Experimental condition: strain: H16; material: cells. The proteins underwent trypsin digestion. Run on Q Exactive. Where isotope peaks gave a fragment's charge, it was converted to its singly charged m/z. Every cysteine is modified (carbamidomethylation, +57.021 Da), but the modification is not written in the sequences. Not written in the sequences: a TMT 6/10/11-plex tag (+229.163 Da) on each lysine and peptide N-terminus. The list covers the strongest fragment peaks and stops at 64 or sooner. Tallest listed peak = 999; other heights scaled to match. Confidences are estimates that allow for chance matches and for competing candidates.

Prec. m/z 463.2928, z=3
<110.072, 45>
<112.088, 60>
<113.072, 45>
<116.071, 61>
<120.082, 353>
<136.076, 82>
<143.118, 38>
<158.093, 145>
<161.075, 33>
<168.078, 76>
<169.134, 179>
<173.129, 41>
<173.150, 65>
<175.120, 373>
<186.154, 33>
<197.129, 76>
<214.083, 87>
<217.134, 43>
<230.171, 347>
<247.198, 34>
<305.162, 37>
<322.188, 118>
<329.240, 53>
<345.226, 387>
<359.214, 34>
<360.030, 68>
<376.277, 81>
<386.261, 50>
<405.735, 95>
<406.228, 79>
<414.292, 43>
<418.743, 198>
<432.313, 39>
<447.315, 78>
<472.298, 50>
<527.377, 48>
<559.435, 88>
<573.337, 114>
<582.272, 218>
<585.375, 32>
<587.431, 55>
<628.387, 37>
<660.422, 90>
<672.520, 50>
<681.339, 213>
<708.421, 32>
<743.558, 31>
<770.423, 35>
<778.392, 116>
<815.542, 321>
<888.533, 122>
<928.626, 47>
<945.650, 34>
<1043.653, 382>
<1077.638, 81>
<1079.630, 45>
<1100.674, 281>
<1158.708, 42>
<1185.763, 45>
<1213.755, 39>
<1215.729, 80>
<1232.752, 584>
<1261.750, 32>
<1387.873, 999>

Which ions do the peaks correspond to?
175.120 y1, 345.226 y3, 573.337 y5, 587.431 b1, 815.542 b3, 928.626 b4, 1043.653 b5, 1100.674 b6, 1213.755 b7, 158.093 y1-NH3, 559.435 a1, 672.520 a2, 1185.763 a7, 1387.873 precursor, 112.088 immonium R-NH3, 230.171 cleaved tag

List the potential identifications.
  KIDLDGLR: 0.98